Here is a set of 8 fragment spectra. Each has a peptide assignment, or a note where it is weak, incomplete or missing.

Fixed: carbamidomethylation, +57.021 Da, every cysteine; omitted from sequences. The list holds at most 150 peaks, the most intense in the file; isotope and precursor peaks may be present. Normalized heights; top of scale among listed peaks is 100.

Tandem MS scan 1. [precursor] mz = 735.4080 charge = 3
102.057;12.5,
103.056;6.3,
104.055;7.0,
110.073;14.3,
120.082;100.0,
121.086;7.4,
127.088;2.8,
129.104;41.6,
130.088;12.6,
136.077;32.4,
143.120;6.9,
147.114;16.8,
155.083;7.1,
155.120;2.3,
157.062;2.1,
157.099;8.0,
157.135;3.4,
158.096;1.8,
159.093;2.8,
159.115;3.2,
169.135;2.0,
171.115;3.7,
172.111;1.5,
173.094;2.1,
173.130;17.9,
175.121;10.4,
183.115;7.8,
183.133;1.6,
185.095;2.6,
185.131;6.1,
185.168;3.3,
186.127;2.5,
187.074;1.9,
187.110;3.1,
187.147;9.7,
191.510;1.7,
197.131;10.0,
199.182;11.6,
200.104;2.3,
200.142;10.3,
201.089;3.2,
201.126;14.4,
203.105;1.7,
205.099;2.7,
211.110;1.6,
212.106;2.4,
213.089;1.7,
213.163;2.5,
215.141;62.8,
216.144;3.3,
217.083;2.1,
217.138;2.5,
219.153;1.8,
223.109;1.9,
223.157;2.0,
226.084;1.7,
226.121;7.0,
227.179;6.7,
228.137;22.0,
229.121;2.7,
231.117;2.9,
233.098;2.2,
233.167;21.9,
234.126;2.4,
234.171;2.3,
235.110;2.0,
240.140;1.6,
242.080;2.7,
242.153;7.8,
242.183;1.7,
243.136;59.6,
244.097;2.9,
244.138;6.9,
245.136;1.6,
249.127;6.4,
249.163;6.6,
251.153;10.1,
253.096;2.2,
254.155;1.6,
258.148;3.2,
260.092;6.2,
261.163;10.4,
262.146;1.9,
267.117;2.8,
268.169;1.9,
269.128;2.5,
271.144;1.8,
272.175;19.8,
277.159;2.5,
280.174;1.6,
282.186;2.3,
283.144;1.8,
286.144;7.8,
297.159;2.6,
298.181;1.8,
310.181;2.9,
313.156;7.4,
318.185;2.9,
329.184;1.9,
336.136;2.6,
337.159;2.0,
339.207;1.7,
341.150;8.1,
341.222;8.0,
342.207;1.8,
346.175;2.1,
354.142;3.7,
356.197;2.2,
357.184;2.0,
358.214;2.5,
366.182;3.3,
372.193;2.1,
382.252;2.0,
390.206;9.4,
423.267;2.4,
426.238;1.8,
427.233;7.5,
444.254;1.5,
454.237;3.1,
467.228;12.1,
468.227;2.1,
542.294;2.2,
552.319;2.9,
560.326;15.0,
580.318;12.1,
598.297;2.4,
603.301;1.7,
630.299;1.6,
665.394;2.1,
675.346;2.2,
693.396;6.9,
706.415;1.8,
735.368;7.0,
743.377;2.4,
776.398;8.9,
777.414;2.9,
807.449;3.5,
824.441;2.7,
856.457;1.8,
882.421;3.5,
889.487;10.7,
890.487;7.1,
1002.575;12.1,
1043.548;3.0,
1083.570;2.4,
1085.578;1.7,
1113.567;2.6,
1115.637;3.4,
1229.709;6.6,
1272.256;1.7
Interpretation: LEFLGDSVLNLIITDHLYK with an M+1 precursor (0.85) / something else (0.15)
Annotated peaks:
mz,ion
120.08,immonium F
215.14,a2
243.14,b2
129.10,y1-H2O
136.08,immonium Y
228.14,internal LN
233.17,internal FL-CO
147.11,y1
560.33,b5
110.07,immonium H
130.09,y1-NH3
102.06,immonium E
467.23,internal ITDH
1002.58,y8
199.18,internal LI-CO
889.49,y7
261.16,internal FL
200.14,internal LN-CO
251.15,internal HL
390.21,b3
776.40,y6
341.22,internal LNL
286.14,internal LGD
121.09,immonium F+i
890.49,y7+i
143.12,internal LG-CO
244.14,b2+i
227.18,internal LI
249.16,internal LY-CO
1229.71,y10
260.09,internal GDS
354.14,internal TDH
171.12,internal LG
1115.64,y9
216.14,a2+i
366.18,internal DHL
185.17,internal VL-CO
159.12,internal SV-CO
187.11,internal SV
310.18,y2
777.41,y6+i
318.19,internal FLG
242.08,internal GDS-H2O
336.14,internal TDH-H2O
277.16,internal LY
213.16,internal VL
423.27,y3
234.17,internal FL-CO+i
253.10,internal DH
542.29,b5-H2O
675.35,b6
468.23,internal ITDH+i
217.08,internal TD
372.19,b3-H2O
223.16,internal HL-CO
329.18,y5-H2O²⁺

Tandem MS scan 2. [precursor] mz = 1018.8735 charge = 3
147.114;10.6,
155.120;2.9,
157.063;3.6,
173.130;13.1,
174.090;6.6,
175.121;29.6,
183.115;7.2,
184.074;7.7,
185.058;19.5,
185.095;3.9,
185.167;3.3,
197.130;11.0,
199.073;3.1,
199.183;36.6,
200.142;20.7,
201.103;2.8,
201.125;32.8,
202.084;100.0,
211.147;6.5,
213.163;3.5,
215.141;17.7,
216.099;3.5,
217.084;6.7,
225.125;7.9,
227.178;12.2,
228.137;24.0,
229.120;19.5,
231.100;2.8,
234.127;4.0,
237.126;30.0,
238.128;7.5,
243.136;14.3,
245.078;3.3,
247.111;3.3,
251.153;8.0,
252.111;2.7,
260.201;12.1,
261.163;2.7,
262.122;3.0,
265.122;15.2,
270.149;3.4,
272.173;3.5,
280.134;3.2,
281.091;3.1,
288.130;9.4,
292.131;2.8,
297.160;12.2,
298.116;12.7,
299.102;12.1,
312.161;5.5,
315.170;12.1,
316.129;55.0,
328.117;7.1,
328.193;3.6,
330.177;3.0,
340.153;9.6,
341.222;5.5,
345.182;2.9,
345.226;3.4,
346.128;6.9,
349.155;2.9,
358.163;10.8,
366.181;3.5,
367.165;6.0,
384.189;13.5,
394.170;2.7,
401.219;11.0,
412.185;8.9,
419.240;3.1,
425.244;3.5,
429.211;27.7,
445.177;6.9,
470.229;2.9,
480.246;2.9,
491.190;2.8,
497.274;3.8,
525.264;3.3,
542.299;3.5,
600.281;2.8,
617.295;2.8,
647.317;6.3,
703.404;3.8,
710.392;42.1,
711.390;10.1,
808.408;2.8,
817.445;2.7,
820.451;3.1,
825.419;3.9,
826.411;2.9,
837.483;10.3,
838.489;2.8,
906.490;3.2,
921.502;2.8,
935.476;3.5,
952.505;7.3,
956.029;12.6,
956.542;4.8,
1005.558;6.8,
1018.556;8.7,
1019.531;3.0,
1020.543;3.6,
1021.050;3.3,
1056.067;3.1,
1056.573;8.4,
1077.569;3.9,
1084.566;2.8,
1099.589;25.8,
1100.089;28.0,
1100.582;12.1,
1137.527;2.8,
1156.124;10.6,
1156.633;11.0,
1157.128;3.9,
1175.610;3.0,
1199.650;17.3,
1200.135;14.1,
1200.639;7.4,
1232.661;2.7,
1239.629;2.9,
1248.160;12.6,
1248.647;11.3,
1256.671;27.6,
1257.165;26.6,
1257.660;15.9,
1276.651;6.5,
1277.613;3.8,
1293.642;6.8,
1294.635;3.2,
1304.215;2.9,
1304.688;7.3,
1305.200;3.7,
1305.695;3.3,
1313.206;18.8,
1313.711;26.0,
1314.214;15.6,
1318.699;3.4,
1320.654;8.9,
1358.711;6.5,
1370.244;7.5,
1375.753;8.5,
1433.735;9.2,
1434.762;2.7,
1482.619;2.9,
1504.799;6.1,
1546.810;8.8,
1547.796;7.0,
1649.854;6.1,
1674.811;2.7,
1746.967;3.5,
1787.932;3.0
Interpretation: NSNILNSISAEFSLLINELRDYTTGLR with an M+1 precursor (0.90)
Annotated peaks:
mz,ion
202.08,b2
316.13,b3
710.39,y6
199.18,internal IL-CO
201.13,internal SI
237.13,internal YT-CO
175.12,y1
1100.09,y19²⁺+i
429.21,b4
1256.67,y22²⁺
1257.17,y22²⁺+i
1313.71,y23²⁺+i
1099.59,y19²⁺
228.14,internal NI
200.14,internal NI-CO
185.06,b2-NH3
1313.21,y23²⁺
215.14,internal EL-CO
1199.65,y21²⁺
1257.66,y22²⁺+2i
1314.21,y23²⁺+2i
265.12,internal YT
243.14,internal EL
1200.14,y21²⁺+i
173.13,internal SI-CO
298.12,b3-H2O
956.03,y16²⁺
1248.16,y22-NH3²⁺
297.16,internal SNI-H2O
227.18,internal IL
315.17,internal SNI
299.10,b3-NH3
1100.58,y19²⁺+2i
1248.65,y22-NH3²⁺+i
1156.63,y20²⁺+i
401.22,a4
1156.12,y20²⁺
711.39,y6+i
288.13,a3
412.19,b4-NH3
1320.65,y11-NH3
1018.56,parent³⁺
1056.57,y18²⁺+i
225.13,internal EL-H2O
184.07,b2-H2O
238.13,internal YT-CO+i
1200.64,y21²⁺+2i
1304.69,b23²⁺
183.12,internal SI-H2O
174.09,a2
341.22,internal NIL
956.54,y16²⁺+i
825.42,y7
1157.13,y20²⁺+2i
1077.57,y9-NH3
1305.20,b23²⁺+i
1020.54,y17²⁺
1746.97,y15-NH3
542.30,b5
345.23,y3
1021.05,y17²⁺+i
1305.70,b23²⁺+2i
247.11,internal YT-H2O
1056.07,y18²⁺
826.41,y7+i
1304.22,y23-H2O²⁺

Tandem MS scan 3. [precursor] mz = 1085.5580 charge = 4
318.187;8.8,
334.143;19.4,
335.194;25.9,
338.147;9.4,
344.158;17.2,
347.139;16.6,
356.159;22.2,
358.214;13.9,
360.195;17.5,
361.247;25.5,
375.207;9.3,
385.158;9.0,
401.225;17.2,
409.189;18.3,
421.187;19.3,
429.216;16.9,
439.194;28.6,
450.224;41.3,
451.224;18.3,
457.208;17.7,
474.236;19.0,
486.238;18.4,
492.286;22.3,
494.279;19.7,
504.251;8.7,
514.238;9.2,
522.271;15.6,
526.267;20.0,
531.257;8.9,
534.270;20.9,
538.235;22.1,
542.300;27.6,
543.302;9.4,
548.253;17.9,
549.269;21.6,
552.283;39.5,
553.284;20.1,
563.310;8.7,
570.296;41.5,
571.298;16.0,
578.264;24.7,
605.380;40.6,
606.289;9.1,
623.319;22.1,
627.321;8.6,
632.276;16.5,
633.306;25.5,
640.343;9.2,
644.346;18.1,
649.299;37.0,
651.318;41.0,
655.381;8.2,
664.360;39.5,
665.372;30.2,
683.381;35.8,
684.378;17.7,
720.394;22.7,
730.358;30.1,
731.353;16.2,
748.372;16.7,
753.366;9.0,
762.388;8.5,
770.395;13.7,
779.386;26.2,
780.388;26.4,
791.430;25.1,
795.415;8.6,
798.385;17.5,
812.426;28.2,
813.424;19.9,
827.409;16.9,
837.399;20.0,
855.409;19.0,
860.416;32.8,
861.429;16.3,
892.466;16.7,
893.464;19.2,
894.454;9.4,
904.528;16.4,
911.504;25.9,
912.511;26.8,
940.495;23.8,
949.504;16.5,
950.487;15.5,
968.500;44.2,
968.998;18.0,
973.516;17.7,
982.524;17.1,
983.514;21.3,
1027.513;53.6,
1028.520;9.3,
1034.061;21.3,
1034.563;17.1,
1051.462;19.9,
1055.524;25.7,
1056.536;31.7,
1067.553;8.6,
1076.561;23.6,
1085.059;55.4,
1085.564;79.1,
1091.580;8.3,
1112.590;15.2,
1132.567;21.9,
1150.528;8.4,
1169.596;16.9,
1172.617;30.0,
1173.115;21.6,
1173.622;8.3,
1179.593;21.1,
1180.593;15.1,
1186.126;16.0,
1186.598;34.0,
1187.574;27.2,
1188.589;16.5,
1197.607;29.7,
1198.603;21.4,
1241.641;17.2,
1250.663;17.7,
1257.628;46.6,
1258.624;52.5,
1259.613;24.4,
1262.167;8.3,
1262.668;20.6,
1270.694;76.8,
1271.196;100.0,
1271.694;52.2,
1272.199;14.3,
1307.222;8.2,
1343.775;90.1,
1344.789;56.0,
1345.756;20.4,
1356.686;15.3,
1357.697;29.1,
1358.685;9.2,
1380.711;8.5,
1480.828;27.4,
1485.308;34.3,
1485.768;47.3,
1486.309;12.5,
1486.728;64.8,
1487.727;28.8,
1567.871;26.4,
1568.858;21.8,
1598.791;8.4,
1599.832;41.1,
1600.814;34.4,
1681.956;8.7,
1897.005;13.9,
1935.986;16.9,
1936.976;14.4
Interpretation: none found

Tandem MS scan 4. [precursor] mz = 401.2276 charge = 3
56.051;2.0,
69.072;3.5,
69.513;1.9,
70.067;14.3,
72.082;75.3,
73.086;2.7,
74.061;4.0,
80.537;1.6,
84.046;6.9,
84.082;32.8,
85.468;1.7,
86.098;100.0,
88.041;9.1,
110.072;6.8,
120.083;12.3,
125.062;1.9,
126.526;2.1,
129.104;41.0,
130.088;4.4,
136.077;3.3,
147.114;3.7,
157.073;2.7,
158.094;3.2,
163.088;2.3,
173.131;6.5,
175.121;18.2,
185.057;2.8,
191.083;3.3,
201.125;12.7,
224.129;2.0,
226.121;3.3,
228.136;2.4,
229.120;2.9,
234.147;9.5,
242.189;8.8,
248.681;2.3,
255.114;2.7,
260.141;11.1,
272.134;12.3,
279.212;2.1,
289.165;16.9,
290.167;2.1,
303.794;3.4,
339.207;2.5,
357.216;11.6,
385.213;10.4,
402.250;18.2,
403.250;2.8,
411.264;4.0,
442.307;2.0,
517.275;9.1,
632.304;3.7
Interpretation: no reliable match

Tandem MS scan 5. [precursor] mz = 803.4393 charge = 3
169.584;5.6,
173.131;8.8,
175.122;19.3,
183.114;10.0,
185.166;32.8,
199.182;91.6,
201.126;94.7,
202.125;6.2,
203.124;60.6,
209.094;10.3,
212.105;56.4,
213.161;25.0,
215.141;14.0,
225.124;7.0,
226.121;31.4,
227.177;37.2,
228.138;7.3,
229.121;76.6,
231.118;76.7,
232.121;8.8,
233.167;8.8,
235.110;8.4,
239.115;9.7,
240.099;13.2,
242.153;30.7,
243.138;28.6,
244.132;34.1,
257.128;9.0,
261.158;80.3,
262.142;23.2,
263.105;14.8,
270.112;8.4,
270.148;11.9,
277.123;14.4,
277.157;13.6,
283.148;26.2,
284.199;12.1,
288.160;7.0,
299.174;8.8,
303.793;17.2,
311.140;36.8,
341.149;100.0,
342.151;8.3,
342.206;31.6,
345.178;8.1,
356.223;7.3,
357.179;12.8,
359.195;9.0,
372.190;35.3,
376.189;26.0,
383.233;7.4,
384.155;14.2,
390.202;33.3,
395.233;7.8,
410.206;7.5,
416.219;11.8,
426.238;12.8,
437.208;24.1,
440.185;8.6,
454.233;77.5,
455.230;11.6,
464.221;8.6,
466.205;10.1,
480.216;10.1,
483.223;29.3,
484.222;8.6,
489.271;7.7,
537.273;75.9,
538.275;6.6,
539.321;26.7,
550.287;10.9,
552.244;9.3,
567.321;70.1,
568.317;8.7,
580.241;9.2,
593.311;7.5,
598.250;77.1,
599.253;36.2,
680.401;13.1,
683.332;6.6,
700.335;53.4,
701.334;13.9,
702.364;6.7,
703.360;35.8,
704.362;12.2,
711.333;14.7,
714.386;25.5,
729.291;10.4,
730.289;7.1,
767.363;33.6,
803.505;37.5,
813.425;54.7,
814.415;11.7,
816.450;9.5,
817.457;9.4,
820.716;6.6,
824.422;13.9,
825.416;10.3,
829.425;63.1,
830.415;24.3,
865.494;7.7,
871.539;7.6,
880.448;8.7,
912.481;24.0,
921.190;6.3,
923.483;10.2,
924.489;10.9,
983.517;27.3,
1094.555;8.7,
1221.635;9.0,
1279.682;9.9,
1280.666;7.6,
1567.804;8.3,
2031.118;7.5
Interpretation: ILPNELLFDLQQAVIYFENK with an M+1 precursor (0.80) / ILPNELLFDLQ(deam)QAVIYFENK (0.05) / something else (0.15)
Either deamidation, or the instrument picked a heavier isotope.
Annotated peaks, assuming the first:
mz,ion
341.15,internal PNE
199.18,a2
261.16,y2
454.23,internal LPNE
537.27,y4
567.32,b5
813.43,y6
700.34,y5
227.18,b2
372.19,y3-H2O
244.13,y2-NH3
390.20,y3
983.52,y8
539.32,a5
376.19,internal LFD
714.39,internal PNELLF
912.48,y7
701.33,y5+i
680.40,b6
357.18,internal NEL
284.20,internal AVI
814.42,y6+i
455.23,internal LPNE+i
550.29,b5-NH3
1279.68,b11-NH3
1221.64,y10-H2O
299.17,internal QAV
568.32,b5+i
1094.56,y9-NH3
440.19,internal YFE
342.15,internal PNE+i
489.27,internal LLFD
1280.67,b11-NH3+i
356.22,internal ELL
538.28,y4+i

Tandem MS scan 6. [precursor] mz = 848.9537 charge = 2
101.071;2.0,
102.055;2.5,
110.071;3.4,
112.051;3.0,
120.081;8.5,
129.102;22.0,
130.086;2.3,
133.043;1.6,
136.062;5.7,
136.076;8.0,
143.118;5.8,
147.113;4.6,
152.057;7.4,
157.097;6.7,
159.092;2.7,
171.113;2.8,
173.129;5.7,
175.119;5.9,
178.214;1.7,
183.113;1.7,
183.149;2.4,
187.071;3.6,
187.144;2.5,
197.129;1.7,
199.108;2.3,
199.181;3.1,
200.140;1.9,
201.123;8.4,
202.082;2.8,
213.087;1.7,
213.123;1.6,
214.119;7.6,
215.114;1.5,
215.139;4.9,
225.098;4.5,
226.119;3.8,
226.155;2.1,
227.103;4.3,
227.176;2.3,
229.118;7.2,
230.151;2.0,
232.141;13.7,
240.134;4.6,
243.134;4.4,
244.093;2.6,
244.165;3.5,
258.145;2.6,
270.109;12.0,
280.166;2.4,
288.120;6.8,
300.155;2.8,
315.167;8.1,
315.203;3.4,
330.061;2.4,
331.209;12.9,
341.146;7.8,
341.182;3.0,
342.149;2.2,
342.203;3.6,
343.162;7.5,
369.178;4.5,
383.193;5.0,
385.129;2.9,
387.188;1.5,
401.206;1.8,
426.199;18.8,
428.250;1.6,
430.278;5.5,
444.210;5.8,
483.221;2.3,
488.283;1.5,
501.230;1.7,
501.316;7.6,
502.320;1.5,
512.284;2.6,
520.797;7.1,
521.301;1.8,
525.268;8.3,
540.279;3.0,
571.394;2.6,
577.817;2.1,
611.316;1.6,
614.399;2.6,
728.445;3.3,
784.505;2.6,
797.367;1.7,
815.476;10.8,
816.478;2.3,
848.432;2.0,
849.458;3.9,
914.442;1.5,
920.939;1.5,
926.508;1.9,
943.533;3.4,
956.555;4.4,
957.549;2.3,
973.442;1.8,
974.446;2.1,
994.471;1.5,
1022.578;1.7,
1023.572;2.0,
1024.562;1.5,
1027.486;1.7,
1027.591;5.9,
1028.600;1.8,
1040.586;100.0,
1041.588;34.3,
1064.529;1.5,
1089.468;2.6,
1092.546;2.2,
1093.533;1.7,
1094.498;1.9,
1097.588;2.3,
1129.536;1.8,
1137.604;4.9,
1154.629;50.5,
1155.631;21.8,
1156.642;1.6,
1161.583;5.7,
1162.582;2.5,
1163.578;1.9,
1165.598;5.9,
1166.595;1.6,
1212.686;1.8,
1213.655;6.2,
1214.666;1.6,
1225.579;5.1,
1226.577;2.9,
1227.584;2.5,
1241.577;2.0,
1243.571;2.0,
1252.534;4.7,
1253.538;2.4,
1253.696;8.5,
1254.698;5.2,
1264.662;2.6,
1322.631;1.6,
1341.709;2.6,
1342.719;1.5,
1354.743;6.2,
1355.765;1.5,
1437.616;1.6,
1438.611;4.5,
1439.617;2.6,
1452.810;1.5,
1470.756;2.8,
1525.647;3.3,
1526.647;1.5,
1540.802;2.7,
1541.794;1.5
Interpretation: (ac)-IGETVNPQSNIAVVGR with an M+1 precursor (0.99)
Annotated peaks:
mz,ion
1040.59,y10
1154.63,y11
1041.59,y10+i
129.10,internal VG-CO
1155.63,y11+i
232.14,y2
331.21,y3
270.11,internal GET-H2O
815.48,y8
1253.70,y12
201.12,internal TV
315.17,internal TVN
501.32,y5
214.12,internal VN
520.80,y10²⁺
288.12,internal GET
157.10,internal VG
1354.74,y13
175.12,y1
143.12,internal AV-CO
444.21,internal ETVN
173.13,internal TV-CO
430.28,y4
1254.70,y12+i
1137.60,y11-NH3
226.12,internal PQ
187.07,internal GE
943.53,y9
728.45,y7
540.28,internal PQSNI
171.11,internal AV
202.08,internal SN
1540.80,y15
614.40,y6
512.28,y10-NH3²⁺
102.06,immonium E
816.48,y8+i
577.82,y11²⁺
1023.57,y10-H2O+i
101.07,immonium Q
926.51,y9-NH3
521.30,y10²⁺+i
1022.58,y10-H2O
183.11,internal TV-H2O
213.12,b2
611.32,internal PQSNIA
1156.64,y11+2i
1355.77,y13+i
502.32,y5+i
1024.56,y10-H2O+2i
387.19,internal GETV
215.11,y2-NH3
1541.79,y15+i

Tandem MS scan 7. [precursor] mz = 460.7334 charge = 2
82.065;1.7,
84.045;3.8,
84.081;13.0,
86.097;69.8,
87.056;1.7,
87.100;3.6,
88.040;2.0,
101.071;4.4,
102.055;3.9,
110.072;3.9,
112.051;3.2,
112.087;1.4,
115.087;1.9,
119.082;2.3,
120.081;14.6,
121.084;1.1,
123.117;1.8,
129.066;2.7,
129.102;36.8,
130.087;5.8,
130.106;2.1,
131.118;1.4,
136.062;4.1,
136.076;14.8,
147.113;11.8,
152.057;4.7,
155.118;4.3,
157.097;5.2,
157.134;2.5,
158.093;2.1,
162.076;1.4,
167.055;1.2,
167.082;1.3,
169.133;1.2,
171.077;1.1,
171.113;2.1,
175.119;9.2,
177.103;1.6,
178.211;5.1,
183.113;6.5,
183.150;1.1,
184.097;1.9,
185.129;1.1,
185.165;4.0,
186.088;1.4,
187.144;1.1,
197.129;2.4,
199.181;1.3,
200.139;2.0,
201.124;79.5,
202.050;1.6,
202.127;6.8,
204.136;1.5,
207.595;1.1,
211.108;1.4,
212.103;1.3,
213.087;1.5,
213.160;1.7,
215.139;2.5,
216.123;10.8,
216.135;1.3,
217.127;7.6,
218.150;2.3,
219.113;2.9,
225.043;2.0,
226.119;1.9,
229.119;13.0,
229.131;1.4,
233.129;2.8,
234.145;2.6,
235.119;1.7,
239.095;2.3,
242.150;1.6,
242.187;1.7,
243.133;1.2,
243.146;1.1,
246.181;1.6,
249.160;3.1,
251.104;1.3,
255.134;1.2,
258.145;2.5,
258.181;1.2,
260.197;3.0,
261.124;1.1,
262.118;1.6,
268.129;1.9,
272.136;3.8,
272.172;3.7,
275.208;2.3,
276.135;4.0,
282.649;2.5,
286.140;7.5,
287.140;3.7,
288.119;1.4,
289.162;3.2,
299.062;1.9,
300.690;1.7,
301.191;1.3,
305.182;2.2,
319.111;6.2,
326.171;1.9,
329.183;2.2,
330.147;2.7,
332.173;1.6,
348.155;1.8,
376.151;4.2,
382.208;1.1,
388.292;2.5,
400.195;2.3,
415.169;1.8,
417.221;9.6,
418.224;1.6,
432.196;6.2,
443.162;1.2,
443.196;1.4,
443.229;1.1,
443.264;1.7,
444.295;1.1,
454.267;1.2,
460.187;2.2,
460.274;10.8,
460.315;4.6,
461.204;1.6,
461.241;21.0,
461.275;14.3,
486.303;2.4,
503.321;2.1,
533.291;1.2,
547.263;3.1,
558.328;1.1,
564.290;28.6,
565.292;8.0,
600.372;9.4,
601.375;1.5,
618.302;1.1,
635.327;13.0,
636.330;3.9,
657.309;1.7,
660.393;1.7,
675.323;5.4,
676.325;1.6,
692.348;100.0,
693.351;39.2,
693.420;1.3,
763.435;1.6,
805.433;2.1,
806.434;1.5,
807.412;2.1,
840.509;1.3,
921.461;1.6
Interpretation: N(deam)LGAFQNR (0.99)
Annotated peaks:
mz,ion
692.35,y6
201.12,a2
86.10,immonium L/I
693.35,y6+i
564.29,y4
120.08,immonium F
635.33,y5
229.12,b2
417.22,y3
175.12,y1
565.29,y4+i
286.14,b3
202.13,a2+i
675.32,y6-NH3
101.07,immonium Q
276.14,internal FQ
636.33,y5+i
84.05,immonium Q-NH3
272.14,y2-NH3
87.10,immonium L/I+i
289.16,y2
547.26,y4-NH3
219.11,internal AF
129.07,internal GA
282.65,y4²⁺
258.15,a3
400.20,y3-NH3
171.11,internal LG
158.09,y1-NH3
805.43,y7
88.04,a1
268.13,b3-H2O
87.06,immonium N
676.33,y6-NH3+i
418.22,y3+i
242.15,internal LGA
806.43,y7+i
112.09,immonium R-NH3
211.11,b2-H2O
618.30,y5-NH3
121.08,immonium F+i

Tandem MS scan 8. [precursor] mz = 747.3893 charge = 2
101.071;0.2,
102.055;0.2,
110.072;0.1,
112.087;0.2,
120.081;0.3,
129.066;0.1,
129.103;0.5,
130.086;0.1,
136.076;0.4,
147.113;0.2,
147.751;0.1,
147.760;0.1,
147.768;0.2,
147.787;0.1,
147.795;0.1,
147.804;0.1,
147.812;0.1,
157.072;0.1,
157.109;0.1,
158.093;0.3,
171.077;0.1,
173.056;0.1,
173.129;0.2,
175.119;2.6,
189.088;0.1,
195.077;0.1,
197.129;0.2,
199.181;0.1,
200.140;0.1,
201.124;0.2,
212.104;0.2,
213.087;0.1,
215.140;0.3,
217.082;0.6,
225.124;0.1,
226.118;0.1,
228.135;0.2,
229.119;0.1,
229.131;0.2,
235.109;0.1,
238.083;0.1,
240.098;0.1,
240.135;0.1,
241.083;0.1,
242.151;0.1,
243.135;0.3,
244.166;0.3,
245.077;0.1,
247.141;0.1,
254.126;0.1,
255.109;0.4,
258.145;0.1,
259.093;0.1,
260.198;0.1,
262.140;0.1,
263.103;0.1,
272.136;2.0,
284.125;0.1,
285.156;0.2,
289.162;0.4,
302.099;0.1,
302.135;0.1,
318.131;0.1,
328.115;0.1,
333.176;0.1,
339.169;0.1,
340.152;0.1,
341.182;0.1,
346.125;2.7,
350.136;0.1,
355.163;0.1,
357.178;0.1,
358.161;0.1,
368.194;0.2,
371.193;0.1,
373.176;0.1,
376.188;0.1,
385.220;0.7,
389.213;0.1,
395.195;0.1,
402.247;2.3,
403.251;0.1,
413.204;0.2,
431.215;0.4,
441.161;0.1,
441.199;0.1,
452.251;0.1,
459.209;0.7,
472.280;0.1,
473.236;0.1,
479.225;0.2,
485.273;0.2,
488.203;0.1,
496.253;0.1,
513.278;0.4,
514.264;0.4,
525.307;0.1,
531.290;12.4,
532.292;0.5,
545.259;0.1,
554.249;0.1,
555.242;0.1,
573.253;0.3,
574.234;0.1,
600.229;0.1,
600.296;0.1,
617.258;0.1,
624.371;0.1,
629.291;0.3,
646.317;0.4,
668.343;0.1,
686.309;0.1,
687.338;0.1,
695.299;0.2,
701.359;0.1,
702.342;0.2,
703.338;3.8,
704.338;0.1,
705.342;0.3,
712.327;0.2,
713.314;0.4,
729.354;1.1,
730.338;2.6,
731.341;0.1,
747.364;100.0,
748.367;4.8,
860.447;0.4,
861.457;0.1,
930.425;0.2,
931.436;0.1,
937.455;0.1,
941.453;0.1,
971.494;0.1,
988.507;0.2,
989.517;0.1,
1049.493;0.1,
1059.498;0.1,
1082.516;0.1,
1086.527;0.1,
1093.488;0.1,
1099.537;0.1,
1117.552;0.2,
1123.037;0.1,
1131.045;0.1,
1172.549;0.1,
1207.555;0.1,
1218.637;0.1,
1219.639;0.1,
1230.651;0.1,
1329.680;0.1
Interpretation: no peptide assigned

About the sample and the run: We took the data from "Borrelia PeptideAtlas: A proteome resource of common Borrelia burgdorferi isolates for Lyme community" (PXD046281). The sample under study is from Borreliella burgdorferi.